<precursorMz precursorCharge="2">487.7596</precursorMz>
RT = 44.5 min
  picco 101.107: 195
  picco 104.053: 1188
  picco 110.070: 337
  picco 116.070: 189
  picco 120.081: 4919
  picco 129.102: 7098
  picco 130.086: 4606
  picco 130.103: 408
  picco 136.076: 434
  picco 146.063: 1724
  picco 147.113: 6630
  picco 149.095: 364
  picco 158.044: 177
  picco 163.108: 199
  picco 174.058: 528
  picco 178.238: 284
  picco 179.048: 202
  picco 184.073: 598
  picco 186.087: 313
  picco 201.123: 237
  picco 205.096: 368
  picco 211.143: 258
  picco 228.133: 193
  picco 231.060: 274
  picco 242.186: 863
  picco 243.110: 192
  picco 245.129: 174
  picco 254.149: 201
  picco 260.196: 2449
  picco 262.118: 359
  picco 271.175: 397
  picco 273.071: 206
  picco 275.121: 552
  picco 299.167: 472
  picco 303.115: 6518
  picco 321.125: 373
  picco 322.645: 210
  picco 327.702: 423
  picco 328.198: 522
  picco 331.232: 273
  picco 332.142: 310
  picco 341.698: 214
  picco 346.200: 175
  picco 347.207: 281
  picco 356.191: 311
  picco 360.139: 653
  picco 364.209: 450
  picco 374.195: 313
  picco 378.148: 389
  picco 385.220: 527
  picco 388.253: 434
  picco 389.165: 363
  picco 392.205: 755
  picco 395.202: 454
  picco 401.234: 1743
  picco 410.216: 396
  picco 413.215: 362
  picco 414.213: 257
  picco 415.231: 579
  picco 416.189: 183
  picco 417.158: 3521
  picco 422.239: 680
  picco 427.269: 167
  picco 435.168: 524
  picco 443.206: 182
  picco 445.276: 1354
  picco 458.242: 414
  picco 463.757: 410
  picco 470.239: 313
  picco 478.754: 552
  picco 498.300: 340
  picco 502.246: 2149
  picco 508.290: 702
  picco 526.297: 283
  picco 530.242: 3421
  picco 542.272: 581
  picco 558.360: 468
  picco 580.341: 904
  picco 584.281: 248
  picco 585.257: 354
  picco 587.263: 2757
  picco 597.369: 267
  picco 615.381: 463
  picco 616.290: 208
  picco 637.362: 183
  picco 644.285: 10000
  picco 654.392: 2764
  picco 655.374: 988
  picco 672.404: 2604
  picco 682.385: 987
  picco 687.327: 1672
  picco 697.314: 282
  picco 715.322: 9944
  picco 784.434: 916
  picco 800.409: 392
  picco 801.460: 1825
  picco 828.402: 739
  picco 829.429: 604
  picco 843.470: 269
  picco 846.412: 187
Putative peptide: GGMGGLGGLSGL-(amid) (confidence 20%) or GGMGGGLGLSGL-(amid) (confidence 15%) or anything else (confidence 65%)
The peaks leave doubt about the order of one residue pair.
Precursor neutral mass: 973.505 Da
Annotated peaks for the leading candidate: 104.05 is imm. M, 228.13 is int. GGL, 303.12 is b4, 332.14 is a5, 360.14 is b5, 388.25 is y4, 427.27 is y5-H2O, 445.28 is y5, 478.75 is precursor-H2O++, 502.25 is a7, 530.24 is b7, 587.26 is b8, 597.37 is y7-H2O, 615.38 is y7, 654.39 is y8-H2O, 672.40 is y8

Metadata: Origin (species): Diaphorina citri. Was there a digestion step? No, the peptides were measured without protease treatment. The measurements were made on Orbitrap Fusion Lumos.